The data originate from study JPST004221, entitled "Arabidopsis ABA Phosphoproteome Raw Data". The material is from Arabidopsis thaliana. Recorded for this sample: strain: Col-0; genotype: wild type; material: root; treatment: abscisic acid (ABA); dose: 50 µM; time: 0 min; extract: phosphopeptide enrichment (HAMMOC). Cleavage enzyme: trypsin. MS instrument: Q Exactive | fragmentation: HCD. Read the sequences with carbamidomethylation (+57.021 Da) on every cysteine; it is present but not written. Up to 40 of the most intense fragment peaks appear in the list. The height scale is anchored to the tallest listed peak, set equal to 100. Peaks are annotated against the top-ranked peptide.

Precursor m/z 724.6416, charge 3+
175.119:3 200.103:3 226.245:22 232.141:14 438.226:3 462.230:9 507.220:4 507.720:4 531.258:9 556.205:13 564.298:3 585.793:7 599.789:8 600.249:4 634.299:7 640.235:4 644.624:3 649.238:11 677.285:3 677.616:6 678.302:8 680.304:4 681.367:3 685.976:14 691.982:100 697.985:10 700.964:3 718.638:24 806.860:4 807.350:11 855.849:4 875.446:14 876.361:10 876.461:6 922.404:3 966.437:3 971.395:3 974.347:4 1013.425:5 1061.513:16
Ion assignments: p-H3PO4+++ at 691.982, p-H2O+++ at 718.638, b11 at 1061.513, y2 at 232.141, b9 at 875.446, y9++ at 556.205, y7 at 807.350, y11++ at 649.238, y8-H3PO4 at 876.361, y4 at 462.230, b11++ at 531.258, y6 at 678.302, b12++ at 599.789, b13-H3PO4++ at 634.299, y18+++ M+1 at 677.616, y9-H3PO4 at 1013.425, y9-H3PO4++ M+1 at 507.720, y8 at 974.347, b16-H3PO4++ at 806.860, y9-H3PO4++ at 507.220, b16++ at 855.849, y11-H2O++ at 640.235, y11-H3PO4++ at 600.249, y18+++ at 677.285, y1 at 175.119, y19+++ at 700.964, b9++ at 438.226, y18-H3PO4++ at 966.437, b6 at 564.298, b3 at 200.103
Match: AAGAHRPVDADHS(ph)ETDTEGR, probability 99%
Modifications: phosphorylation on S13; Elemental formula: C83H131N30O37P; Calculated monoisotopic mass: 2170.9029 Da; Share of listed intensity explained: 81%; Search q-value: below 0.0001